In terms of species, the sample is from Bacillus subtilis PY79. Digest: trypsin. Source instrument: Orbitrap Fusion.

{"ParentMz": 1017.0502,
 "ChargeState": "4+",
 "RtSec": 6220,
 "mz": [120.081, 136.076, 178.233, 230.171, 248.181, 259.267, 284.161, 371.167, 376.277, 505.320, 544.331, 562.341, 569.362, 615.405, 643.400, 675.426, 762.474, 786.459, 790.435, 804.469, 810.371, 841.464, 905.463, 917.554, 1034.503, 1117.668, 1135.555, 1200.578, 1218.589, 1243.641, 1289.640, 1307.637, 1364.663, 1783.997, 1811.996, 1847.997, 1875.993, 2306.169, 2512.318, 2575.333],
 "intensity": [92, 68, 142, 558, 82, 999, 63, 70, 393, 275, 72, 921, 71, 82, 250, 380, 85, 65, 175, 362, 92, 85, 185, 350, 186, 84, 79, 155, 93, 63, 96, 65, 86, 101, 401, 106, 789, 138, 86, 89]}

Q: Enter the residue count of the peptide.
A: A total of 33 residues.

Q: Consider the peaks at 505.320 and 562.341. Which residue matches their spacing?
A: Here the gap is 57.021, a match for glycine (G) with its residue mass of 57.021.

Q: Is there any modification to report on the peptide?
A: Yes, it bears a TMT 6/10/11-plex tag on the N-terminus, oxidation on M5, a TMT 6/10/11-plex tag on K14 and a TMT 6/10/11-plex tag on K33.

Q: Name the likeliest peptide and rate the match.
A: (+229.16)-INSVM(+15.99)DETTAGPGK(+229.16)PFGEGVNASLTSLLELGEK(+229.16)
ID confidence: 99%

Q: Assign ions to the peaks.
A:
y1: 376.277
y2: 505.320
y3: 562.341
y4: 675.426
y5: 804.469
y6: 917.554
y8: 1117.668
b3: 544.331
b4: 643.400
b5: 790.435
b6: 905.463
b7: 1034.503
b8: 1135.555
b10: 1307.637
b11: 1364.663
b14: 1875.993
b18: 2306.169
y5-H2O: 786.459
b6-CH4SO: 841.464
b9-H2O: 1218.589
b10-CH4SO: 1243.641
b10-H2O: 1289.640
b14-CH4SO: 1811.996
b21-CH4SO: 2512.318
a4: 615.405
a14: 1847.997
int. GPGK(+229.16): 569.362
imm F: 120.081
whole tag: 230.171

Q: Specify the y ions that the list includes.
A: y1, y2, y3, y4, y5, y6 and y8.

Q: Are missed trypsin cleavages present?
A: Count: 0.

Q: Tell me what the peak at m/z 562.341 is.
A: The m/z 562.341 peak is y3, meaning the last 3 residues (GEK), charge 1+.